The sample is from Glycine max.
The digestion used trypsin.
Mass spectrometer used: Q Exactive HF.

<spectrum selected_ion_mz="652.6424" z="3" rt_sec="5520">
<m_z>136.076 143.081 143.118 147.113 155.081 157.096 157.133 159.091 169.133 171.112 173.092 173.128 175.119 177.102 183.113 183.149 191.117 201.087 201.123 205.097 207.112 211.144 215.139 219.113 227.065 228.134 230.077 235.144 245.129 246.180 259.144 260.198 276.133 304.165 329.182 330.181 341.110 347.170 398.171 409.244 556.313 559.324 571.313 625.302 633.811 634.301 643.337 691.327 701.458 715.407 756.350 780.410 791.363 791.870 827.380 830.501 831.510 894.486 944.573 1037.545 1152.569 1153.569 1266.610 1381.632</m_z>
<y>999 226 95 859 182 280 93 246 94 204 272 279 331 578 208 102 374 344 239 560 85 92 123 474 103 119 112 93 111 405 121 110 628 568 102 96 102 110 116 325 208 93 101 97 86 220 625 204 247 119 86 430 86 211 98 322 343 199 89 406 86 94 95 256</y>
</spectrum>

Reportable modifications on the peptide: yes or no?
No, none to report.

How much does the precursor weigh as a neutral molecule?
A neutral mass of 1954.905 Da follows from (m/z − 1.00728) × 3.

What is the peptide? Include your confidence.
1. VGFAAEDNDGSLHSFYVK [0.99]

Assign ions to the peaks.
* 147.113 = y1
* 246.180 = y2
* 409.244 = y3
* 556.313 = y4
* 643.337 = y5
* 780.410 = y6
* 1037.545 = y9
* 1152.569 = y10
* 1266.610 = y11
* 633.811 = y11(2+)
* 1381.632 = y12
* 691.327 = y12(2+)
* 791.363 = y14(2+)
* 157.096 = b2
* 304.165 = b3
* 625.302 = y11-NH3(2+)
* 276.133 = int GFA
* 347.170 = int GFAA
* 398.171 = int SFY
* 136.076 = imm. Y
* 1153.569 = y10 iso1